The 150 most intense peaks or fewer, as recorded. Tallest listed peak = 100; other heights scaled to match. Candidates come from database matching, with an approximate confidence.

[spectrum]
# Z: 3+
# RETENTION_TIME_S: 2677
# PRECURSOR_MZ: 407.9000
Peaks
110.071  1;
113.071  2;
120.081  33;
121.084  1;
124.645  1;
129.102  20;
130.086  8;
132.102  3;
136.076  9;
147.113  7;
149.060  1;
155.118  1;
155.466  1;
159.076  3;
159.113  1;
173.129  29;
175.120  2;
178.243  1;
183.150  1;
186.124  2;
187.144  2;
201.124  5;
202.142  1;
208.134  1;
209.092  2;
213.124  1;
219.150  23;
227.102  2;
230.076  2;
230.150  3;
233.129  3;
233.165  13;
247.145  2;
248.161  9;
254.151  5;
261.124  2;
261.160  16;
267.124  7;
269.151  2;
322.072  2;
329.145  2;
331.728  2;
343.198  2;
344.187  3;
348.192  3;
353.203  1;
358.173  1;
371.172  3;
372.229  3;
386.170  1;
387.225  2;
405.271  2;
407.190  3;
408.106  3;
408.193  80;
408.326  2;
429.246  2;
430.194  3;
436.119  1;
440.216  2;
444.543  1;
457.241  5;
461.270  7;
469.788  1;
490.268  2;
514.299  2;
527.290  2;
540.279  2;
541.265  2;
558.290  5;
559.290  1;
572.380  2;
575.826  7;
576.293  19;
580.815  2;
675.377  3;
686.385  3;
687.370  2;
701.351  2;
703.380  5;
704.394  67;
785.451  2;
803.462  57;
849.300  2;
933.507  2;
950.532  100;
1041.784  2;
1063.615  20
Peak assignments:
120.081  F immonium
121.084  F immonium M+1
129.102  y1-H2O
130.086  y1-NH3
147.113  y1
159.076  b2
173.129  internal SI-CO
201.124  internal SI
219.150  internal FV-CO
230.076  internal DN
230.150  y2-H2O
233.165  internal IF-CO
247.145  internal FV
248.161  y2
254.151  b3-H2O
261.160  internal IF
329.145  internal DNV
343.198  internal VKD
344.187  y6-NH3(2+)
348.192  internal SIF
358.173  internal KDN
430.194  internal DNVT
457.241  internal VKDN
461.270  y4
490.268  internal FVKD
558.290  y5-H2O
559.290  y5-H2O M+1
575.826  y10(2+)
576.293  y5
686.385  y6-H2O
687.370  y6-NH3
704.394  y6
785.451  y7-H2O
803.462  y7
933.507  y8-NH3
950.532  y8
1063.615  y9
Putative IDs:
  ASIFVKDNVTK | 99%
Elemental formula: C55H92N14O17 | Theoretical neutral mass: 1220.6765 Da | Error: +1.4 ppm | Bond coverage: 9 of 10 | Organism: Homo sapiens | Precursor neutral mass: 1220.678 Da | Residues the ladder does not order: N8-V9

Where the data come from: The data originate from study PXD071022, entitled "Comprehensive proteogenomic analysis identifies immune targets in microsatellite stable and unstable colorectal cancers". The biological source of the sample is Homo sapiens. A protease was not used on the sample before the peptides were measured. Tandem mass spectra were obtained on Orbitrap Ascend.